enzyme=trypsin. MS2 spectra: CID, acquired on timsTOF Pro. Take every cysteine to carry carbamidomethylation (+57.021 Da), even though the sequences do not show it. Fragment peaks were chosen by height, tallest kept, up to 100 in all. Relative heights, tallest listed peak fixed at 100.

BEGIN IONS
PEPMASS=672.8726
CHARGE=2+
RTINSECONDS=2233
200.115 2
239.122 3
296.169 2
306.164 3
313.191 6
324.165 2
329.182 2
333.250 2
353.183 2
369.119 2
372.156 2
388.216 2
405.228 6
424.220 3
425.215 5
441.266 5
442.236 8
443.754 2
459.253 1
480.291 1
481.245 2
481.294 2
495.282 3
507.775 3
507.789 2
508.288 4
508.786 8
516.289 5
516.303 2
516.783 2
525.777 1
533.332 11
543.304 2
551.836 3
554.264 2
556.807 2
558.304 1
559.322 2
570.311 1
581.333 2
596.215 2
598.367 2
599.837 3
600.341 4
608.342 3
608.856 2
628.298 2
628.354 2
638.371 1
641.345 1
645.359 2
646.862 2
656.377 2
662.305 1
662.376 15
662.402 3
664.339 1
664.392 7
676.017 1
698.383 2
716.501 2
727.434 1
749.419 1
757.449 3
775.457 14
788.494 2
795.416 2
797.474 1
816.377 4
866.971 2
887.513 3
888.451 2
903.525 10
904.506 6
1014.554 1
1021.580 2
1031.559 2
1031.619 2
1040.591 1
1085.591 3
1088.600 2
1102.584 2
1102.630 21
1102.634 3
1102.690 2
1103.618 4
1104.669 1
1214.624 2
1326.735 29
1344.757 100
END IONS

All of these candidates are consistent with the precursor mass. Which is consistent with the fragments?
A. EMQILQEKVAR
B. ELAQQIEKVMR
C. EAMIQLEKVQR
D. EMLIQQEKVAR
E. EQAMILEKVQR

B

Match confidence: 0.99
Fragment matches: 662.38: y5+; 775.46: y6+; 533.33: y4+; 903.53: y7+; 442.24: b4+; 313.19: internal-LAQ; 405.23: y3+; 425.22: b4-NH3+; 516.29: y8++; 424.22: b4-H2O+; 608.34: y10++; 507.78: y8-NH3++; 599.84: y10-NH3++; 757.45: y6-H2O+; 1085.59: y9-NH3+; 306.16: y2+; 443.75: y7-NH3++; 1031.56: y8+; 543.30: y9-NH3++; 516.30: y4-NH3+; 1021.58: b9-H2O+; 296.17: b3-H2O+; 1102.58: y9+; 1014.55: y8-NH3+